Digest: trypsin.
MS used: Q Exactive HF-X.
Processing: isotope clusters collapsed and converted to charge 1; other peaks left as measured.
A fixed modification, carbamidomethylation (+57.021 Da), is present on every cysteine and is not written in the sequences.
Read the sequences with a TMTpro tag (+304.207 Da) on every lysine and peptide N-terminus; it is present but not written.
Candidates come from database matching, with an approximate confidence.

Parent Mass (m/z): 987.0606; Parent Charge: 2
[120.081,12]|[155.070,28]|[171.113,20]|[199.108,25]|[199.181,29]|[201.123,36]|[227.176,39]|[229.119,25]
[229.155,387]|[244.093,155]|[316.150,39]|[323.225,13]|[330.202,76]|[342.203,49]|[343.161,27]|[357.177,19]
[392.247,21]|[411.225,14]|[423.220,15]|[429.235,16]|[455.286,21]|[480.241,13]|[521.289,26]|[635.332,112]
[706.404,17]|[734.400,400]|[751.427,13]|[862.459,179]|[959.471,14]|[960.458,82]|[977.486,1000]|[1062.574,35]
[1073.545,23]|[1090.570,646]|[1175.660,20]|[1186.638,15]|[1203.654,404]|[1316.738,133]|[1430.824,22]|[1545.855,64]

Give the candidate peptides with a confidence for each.
SENVQDLLLLDVTPL, probability 99%

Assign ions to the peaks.
y2+ +PL = 229.155, y3+ +T = 330.202, b1+ +S = 392.247, b2+ +E = 521.289, b3+ +N = 635.332, b4+ +V = 734.400, b5+ +Q = 862.459, b6+ +D = 977.486, b7+ +L = 1090.570, b8+ +L = 1203.654, b9+ +L = 1316.738, b6-H2O+ = 959.471, b6-NH3+ = 960.458, b7-NH3+ = 1073.545, b8-NH3+ = 1186.638, a4+ = 706.404, a7+ = 1062.574, a8+ = 1175.660, int(TP-CO) = 171.113, int(TP) = 199.108, int(LL-CO) = 199.181, int(VT) = 201.123, int(LL) = 227.176, int(DL) = 229.119, int(EN) = 244.093, int(DVT) = 316.150, int(DLL) = 342.203, int(ENV) = 343.161, int(QDL) = 357.177, int(LDVT) = 429.235, int(DLLL) = 455.286